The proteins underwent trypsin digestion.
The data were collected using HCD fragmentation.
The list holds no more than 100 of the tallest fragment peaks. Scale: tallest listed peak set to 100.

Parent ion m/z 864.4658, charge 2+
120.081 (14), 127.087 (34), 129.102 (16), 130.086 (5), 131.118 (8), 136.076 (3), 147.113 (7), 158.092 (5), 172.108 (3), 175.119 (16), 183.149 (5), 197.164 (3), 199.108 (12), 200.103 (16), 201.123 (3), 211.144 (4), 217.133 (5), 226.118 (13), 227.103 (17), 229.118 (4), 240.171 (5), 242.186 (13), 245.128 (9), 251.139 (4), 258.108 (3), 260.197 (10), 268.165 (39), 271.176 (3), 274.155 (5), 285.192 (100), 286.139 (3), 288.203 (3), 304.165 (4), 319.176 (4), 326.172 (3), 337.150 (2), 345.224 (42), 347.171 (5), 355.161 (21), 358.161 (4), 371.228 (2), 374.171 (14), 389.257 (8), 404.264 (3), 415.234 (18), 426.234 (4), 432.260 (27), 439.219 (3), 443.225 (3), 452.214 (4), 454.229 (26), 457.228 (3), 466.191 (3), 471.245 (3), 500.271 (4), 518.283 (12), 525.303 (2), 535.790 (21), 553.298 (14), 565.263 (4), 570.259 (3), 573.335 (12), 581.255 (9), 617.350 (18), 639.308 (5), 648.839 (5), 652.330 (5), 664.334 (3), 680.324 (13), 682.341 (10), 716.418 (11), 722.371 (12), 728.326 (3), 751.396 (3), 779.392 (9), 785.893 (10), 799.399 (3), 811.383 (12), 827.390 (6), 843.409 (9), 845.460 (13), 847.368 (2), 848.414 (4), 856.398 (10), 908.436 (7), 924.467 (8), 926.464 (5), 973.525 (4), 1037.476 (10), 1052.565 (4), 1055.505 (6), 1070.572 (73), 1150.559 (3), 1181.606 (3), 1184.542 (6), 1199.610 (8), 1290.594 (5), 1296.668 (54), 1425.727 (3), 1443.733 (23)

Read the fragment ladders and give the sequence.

Precursor m/z = 864.4658, charge = 2+, neutral mass = 1726.917 Da.

Starting from water plus a proton (19.018), the y series reads from the C-terminus:
y1 147.113: +128.095 = K
y2 260.197: +113.084 = L/I
y4 518.283: +258.086 = a mass that would fit E + E
y5 617.350: +99.067 = V
y6 716.418: +99.068 = V
y7 845.460: +129.042 = E
y8 973.525: +128.065 = Q
y9 1070.572: +97.047 = P
y10 1199.610: +129.038 = E
y11 1296.668: +97.058 = P
y12 1443.733: +147.065 = F
Last y -> MH+ (whole peptide): 284.19 = a gap that could be K + R

In the b series, reading runs from the N-terminus and begins at a proton (1.007):
b2 285.192: +284.185 = a gap that could be K + R
b3 432.260: +147.068 = F

Together the steps give <284.185>FPEPQEVV<258.086>LK, with each open stretch written as its mass. L = Leu or Ile.

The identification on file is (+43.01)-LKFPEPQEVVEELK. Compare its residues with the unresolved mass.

Gap 284.185 -> (+43.01)-LK (284.185)
Gap 258.086 -> EE (258.085)
Its calculated mass is 1726.914 Da, and the precursor gives 1726.917.

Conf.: highly likely
Other contenders: LK(+43.01)FPEPQEVVEELK, less likely
Ions assigned, taking the likeliest candidate: F immonium = 120.081 | a1 = 129.102 | y1-NH3 = 130.086 | y1 = 147.113 | internal PE-CO = 199.108 | internal EV-CO = 201.123 | internal FP-CO = 217.133 | internal PQ = 226.118 | internal PE = 227.103 | internal EV = 229.118 | y2-H2O = 242.186 | internal FP = 245.128 | internal QE = 258.108 | y2 = 260.197 | b2-NH3 = 268.165 | b2 = 285.192 | internal EPQ-H2O = 337.150 | internal EPQ = 355.161 | internal VEE = 358.161 | y3-H2O = 371.228 | internal FPE = 374.171 | a3 = 404.264 | b3-NH3 = 415.234 | b3 = 432.260 | internal PEPQ = 452.214 | internal PQEV = 454.229 | internal EVVE = 457.228 | internal VEEL = 471.245 | y4-H2O = 500.271 | y4 = 518.283 | y9²⁺ = 535.790 | internal PQEVV = 553.298 | internal PEPQE = 581.255 | y5 = 617.350 | y11²⁺ = 648.839 | internal PEPQEV = 680.324 | internal PQEVVE = 682.341 | y6 = 716.418 | y12²⁺ = 722.371 | y7 = 845.460 | y8 = 973.525 | y9-H2O = 1052.565 | y9 = 1070.572 | y10-H2O = 1181.606 | y10 = 1199.610 | y11 = 1296.668 | y12-H2O = 1425.727 | y12 = 1443.733